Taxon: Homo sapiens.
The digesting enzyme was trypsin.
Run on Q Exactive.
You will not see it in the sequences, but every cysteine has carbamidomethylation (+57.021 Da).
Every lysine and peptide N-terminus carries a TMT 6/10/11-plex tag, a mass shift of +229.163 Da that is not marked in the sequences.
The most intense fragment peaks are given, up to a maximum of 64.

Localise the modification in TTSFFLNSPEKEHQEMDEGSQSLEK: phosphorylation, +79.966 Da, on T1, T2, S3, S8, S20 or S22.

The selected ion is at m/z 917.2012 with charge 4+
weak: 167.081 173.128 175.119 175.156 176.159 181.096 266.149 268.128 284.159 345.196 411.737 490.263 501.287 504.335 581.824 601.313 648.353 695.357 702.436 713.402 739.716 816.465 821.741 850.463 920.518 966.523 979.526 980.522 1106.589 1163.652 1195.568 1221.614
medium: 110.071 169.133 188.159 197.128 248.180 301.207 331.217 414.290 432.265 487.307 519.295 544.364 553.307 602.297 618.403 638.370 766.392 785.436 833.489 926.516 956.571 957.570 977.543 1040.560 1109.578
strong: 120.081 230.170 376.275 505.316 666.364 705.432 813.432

b3+ at 519.295, b4+ at 666.364 and b5+ at 813.432 can be matched with the modification on S8, but not with it on S3. The evidence from b3+ at 519.295, b4+ at 666.364 and b5+ at 813.432 fits S8 and not T2. The evidence from b3+ at 519.295, b4+ at 666.364 and b5+ at 813.432 fits S8 and not T1. The modification sits at S8, so the peptide is TTSFFLNS[Phospho]PEKEHQEMDEGSQSLEK.

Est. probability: 99%
Annotated peaks:
110.071: immonium H
120.081: immonium F
230.170: intact tag
331.217: b1+
376.275: y1+
432.265: b2+
487.307: y2-H2O+
501.287: b3-H2O+
505.316: y2+
519.295: b3+
618.403: y3+
638.370: a4+
648.353: b4-H2O+
666.364: b4+
705.432: y4+
713.402: int(PEKE)
785.436: a5+
813.432: b5+
816.465: y5-NH3+
833.489: y5+
850.463: int(PEKEH)
920.518: y6+
926.516: b6+
977.543: y7+
1040.560: b7+
1106.589: y8+
1109.578: b8-H3PO4+
1221.614: y9+